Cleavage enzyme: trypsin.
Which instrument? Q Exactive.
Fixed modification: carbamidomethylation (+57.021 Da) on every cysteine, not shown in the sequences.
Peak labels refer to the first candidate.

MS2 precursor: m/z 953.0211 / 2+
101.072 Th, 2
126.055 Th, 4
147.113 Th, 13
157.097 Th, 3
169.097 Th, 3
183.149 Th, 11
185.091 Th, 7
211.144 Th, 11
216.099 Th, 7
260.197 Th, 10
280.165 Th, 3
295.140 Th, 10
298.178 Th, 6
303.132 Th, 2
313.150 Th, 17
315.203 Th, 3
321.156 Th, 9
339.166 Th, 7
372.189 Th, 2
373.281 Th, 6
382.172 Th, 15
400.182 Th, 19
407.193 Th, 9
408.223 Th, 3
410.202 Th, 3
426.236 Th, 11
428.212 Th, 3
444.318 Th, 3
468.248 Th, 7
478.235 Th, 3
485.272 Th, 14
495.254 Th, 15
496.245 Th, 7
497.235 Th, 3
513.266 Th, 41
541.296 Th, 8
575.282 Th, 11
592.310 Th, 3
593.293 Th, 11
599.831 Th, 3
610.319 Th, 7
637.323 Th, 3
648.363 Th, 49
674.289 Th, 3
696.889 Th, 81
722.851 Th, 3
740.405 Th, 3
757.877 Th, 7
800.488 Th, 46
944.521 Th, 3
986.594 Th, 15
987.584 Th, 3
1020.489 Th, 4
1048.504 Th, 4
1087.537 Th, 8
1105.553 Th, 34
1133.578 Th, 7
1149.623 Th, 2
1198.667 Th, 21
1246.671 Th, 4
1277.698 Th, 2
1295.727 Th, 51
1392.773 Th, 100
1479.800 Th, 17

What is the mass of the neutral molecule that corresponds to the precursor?
1904.028 Da. Working: subtract the proton mass 1.00728 from the m/z, then multiply by 2.

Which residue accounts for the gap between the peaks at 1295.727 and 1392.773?
That is a gap of 97.046, so it matches proline (P) (residue mass 97.053).

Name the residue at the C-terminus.
Lysine (K).

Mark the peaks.
101.072: Q immonium, 147.113: y1, 157.097: internal PS-CO, 169.097: internal PA, 183.149: a2, 185.091: internal PS, 211.144: b2, 216.099: internal SQ, 260.197: y2, 280.165: b3-H2O, 295.140: internal PSQ-H2O, 298.178: b3, 303.132: internal SQS, 313.150: internal PSQ, 373.281: y3, 400.182: internal PSQS, 407.193: internal PPPD, 408.223: b4-H2O, 410.202: internal QSPP, 426.236: b4, 428.212: internal PASTA, 444.318: y4, 485.272: a5, 495.254: b5-H2O, 496.245: b5-NH3, 497.235: internal PSQSP, 513.266: b5, 541.296: internal PASTAL, 592.310: b6-H2O, 593.293: b6-NH3, 599.831: y12++, 610.319: b6, 648.363: y13++, 696.889: y14++, 740.405: y15++, 800.488: y8, 986.594: y10, 1087.537: b11-H2O, 1105.553: b11, 1198.667: y12, 1277.698: y13-H2O, 1295.727: y13, 1392.773: y14, 1479.800: y15

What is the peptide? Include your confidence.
{"LPSQSPPPDSVPASTALIK": "99%"}